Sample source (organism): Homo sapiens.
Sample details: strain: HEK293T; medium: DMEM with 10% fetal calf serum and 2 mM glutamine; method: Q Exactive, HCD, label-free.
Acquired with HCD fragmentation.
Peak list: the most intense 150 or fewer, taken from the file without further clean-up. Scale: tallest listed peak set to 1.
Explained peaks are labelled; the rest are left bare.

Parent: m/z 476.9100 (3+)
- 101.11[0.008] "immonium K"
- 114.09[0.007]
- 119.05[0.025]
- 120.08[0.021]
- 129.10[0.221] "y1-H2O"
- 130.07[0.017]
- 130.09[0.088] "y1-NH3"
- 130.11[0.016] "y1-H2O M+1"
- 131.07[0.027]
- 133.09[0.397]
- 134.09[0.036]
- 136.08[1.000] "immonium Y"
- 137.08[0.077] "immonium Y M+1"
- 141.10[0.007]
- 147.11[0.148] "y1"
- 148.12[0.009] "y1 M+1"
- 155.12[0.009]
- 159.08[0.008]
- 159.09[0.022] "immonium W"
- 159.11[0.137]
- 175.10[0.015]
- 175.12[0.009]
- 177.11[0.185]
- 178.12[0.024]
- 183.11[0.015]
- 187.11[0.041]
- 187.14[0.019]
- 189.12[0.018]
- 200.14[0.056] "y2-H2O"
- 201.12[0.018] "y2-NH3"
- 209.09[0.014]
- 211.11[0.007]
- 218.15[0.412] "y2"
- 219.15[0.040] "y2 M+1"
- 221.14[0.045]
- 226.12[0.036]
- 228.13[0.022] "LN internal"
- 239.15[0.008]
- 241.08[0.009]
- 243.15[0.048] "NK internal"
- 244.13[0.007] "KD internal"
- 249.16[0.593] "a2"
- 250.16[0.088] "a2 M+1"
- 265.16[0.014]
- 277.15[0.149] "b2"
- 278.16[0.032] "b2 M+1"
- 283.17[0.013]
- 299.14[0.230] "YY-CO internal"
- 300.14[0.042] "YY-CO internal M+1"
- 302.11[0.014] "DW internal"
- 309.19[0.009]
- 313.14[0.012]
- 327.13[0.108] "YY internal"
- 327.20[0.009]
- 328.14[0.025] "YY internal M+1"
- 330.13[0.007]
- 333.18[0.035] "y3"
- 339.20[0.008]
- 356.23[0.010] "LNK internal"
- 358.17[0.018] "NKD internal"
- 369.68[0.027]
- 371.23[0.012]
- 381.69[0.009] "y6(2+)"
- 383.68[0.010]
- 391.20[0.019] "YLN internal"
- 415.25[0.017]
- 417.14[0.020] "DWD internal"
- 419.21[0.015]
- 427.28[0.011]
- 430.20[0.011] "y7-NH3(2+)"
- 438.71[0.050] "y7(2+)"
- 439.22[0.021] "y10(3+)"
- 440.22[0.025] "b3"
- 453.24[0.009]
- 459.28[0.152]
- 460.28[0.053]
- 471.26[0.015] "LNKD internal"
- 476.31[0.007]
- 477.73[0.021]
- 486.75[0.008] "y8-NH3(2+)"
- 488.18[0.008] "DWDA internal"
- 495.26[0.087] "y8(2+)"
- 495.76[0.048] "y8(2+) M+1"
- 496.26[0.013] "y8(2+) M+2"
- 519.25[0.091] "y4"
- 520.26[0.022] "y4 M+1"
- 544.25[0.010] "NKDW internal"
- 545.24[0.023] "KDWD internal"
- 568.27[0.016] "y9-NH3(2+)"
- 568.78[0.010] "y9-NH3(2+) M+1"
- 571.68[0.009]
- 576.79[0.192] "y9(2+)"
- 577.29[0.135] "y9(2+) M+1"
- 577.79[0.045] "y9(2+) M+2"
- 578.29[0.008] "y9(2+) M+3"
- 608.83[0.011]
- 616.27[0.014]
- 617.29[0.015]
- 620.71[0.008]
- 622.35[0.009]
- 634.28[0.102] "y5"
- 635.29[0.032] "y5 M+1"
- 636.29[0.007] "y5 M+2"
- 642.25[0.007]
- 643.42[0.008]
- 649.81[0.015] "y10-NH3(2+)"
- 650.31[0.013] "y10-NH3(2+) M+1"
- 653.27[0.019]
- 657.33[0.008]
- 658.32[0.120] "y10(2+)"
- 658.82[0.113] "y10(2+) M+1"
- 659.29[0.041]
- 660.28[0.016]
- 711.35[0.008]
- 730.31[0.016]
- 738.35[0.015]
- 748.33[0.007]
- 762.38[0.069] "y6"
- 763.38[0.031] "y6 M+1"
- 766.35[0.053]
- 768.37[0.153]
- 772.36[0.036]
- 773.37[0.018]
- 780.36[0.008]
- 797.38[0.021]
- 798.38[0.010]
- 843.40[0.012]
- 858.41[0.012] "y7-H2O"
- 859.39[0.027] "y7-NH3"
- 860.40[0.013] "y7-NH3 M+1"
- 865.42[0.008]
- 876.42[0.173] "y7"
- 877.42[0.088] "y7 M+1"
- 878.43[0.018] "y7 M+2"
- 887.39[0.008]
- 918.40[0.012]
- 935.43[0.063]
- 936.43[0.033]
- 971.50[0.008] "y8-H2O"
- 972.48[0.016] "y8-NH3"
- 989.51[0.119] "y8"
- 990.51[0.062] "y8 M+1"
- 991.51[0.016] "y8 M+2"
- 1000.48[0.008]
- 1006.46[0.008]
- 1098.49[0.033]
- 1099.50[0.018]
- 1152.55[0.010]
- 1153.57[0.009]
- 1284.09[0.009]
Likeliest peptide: IYYLNKDWDAK (prob. 99%)
Elemental formula: C68H97N15O19; Calculated monoisotopic mass: 1427.7085 Da; Precursor mass error: -0.2 ppm; Matched intensity: 71%; Bonds covered: 10 of 10; Organism: Homo sapiens; Residues whose order the peaks leave open: none